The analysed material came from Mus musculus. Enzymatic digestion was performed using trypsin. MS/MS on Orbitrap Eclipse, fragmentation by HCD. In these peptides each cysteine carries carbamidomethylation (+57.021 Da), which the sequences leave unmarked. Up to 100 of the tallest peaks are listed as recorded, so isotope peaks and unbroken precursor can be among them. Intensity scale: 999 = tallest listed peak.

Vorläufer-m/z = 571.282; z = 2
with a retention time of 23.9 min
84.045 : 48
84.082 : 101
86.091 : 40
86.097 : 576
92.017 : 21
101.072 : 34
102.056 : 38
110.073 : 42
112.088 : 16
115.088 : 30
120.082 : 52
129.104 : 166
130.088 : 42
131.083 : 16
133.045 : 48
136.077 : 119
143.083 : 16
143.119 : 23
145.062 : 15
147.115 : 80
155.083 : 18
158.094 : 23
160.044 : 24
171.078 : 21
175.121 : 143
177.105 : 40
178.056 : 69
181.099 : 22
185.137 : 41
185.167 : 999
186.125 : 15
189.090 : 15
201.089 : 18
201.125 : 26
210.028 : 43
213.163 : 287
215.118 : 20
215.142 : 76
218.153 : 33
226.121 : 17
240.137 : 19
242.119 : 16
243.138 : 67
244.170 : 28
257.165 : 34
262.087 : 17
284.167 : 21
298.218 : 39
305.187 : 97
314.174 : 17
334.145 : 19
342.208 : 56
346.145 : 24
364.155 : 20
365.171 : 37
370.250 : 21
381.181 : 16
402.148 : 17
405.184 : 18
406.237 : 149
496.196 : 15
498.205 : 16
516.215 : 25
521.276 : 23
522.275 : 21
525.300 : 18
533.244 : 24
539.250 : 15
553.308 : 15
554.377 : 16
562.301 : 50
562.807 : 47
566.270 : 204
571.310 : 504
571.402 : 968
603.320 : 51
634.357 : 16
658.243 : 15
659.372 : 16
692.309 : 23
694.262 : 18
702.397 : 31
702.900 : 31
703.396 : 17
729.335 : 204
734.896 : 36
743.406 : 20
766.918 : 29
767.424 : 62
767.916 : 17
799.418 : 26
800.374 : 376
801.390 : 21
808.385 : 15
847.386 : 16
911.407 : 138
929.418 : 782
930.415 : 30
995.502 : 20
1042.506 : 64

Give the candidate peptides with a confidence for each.
VIEAYCTSAK
P(correct): 99%
Competing matches: nothing close

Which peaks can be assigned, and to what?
[(84.045, "immonium E-H2O"), (84.082, "immonium K-NH3"), (86.097, "immonium L/I"), (102.056, "immonium E"), (129.104, "y1-H2O"), (130.088, "y1-NH3"), (133.045, "immonium C(cam)"), (136.077, "immonium Y"), (147.115, "y1"), (171.078, "int. TS-H2O"), (185.167, "a2"), (189.090, "int. TS"), (201.089, "int. EA"), (201.125, "y2-NH3"), (213.163, "b2"), (215.142, "int. IE-CO"), (218.153, "y2"), (243.138, "int. IE"), (262.087, "int. CT"), (305.187, "y3"), (314.174, "int. IEA"), (342.208, "b3"), (346.145, "int. EAY-H2O"), (364.155, "int. EAY"), (365.171, "y6++"), (406.237, "y4"), (496.196, "int. AYCT"), (566.270, "y5"), (729.335, "y6"), (800.374, "y7"), (911.407, "y8-H2O"), (929.418, "y8"), (930.415, "y8 isotope"), (1042.506, "y9")]

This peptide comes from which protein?
Rho guanine nucleotide exchange factor 7 (Arhgef7, Q9ES28), residues 695 to 704.

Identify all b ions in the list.
b2 and b3.

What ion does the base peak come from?
Ion a2 is the peak at m/z 185.167: the first 2 residues (VI), charge 1+, minus CO.